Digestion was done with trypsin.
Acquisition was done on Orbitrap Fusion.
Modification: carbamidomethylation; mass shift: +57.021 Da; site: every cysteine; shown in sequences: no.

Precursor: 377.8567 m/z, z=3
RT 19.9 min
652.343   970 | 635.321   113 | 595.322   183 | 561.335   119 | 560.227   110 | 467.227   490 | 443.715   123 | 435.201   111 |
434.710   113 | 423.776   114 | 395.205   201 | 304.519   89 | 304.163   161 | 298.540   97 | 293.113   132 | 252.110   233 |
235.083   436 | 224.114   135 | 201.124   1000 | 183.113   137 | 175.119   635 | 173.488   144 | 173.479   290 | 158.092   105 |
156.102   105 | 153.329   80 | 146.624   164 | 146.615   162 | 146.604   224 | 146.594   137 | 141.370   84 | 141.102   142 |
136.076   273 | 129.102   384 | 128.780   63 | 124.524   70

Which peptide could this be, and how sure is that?
DLNHGKYER
Certainty: firm, 99%

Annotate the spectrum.
- imm Y, 136.076
- y1-NH3, 158.092
- y1, 175.119
- a2, 201.124
- internal NH-CO, 224.114
- internal NH, 252.110
- internal YE, 293.113
- y2, 304.163
- y6^2+, 395.205
- y7-NH3^2+, 443.715
- y3, 467.227
- y4, 595.322
- y5-NH3, 635.321
- y5, 652.343